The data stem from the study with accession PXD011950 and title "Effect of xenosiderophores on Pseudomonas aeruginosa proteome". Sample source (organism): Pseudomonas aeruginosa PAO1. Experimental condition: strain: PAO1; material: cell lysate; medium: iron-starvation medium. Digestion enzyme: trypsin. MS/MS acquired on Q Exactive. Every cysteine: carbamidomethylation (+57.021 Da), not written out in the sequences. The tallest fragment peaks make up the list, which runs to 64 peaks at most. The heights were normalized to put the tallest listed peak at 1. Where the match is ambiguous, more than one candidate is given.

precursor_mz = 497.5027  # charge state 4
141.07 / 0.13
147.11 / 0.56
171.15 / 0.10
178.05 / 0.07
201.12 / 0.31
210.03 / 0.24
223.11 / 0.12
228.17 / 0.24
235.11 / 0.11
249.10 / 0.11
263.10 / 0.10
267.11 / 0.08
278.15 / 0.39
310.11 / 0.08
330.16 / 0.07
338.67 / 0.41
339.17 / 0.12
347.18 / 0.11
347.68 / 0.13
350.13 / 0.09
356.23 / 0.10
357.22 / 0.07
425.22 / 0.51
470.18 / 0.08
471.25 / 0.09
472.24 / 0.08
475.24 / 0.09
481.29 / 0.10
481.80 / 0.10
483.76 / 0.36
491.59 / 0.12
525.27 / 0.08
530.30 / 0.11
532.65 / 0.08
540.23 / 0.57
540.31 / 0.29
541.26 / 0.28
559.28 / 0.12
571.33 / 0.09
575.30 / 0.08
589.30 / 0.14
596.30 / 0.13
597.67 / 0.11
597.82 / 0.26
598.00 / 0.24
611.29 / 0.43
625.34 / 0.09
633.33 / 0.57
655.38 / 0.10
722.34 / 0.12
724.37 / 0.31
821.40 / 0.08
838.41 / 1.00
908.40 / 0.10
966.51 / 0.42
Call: VKEN[+0.9840]SYADIKNLADFMK
Match probability: 0.95
Elemental formula: C88H139N21O29S
Calculated mass: 1985.9768 Da
Precursor error: +2.4 ppm
Matched intensity: 63%
Bond coverage: 14 of 16
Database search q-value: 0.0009
Protein match: Outer membrane porin F (oprF, P13794)
Organism: Pseudomonas aeruginosa
Neutral mass: 1985.982 Da
Stretches of unproven order: V1-K2, A13-D14
What each peak is: 147.11 -> y1, 228.17 -> b2, 235.11 -> int YA, 263.10 -> int DF, 278.15 -> y2, 350.13 -> int YAD, 356.23 -> int IKN, 357.22 -> b3, 425.22 -> y3, 471.25 -> int DIKN, 472.24 -> b4, 475.24 -> y8-NH3++, 483.76 -> y8++, 540.31 -> y9++, 541.26 -> b5-H2O, 559.28 -> b5, 575.30 -> b10++, 589.30 -> y10-NH3++, 597.82 -> y10++, 611.29 -> y5, 633.33 -> y11++, 722.34 -> b6, 724.37 -> y6, 821.40 -> y7-NH3, 838.41 -> y7, 908.40 -> b8, 966.51 -> y8